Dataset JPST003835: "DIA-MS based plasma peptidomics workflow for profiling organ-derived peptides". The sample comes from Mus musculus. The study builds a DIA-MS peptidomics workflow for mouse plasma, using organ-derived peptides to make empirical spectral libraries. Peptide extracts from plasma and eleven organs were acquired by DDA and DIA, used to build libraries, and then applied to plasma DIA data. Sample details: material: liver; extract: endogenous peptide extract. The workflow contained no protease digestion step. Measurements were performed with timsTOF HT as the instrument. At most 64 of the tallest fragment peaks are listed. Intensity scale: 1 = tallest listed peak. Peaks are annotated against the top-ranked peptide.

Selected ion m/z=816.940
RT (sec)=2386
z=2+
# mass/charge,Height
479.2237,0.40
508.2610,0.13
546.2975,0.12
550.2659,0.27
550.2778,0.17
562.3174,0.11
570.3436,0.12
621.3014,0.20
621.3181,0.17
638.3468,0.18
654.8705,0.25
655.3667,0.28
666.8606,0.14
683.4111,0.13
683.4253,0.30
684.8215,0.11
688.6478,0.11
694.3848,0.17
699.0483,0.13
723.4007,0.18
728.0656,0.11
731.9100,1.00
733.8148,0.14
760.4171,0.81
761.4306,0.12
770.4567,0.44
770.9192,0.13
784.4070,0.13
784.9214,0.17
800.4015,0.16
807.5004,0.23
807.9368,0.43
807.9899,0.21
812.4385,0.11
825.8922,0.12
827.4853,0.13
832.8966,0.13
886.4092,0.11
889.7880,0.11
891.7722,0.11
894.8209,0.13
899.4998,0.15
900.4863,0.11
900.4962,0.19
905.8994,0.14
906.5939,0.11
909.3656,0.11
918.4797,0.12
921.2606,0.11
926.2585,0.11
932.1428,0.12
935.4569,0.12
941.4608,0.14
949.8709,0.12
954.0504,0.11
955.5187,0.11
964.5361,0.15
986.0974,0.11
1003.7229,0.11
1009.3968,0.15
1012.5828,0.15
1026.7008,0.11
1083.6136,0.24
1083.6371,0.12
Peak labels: y6 = 683.43 | y7 +S = 770.46 | y8 +E = 899.50 | y9 +L = 1012.58 | y10 +A = 1083.61 | y13^2+ +PGA = 654.87 | y15^2+ +PG = 731.91 | y16^2+ +G = 760.42 | b6 = 479.22 | b7 +A = 550.27 | b8 +A = 621.30 | y15-NH3^2+ = 723.40 | b16-NH3^2+ = 770.92 | precursor-H2O^2+ = 807.94 | y13^2+ iso1 = 655.37
Rank 1: (ac)-AGPGPGAALESPRQLLG 0.99
Bonds covered: 9 of 16 | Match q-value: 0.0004 | Protein match: E3 ubiquitin-protein ligase HECTD3 (Hectd3, Q3U487) | Residues: 2-18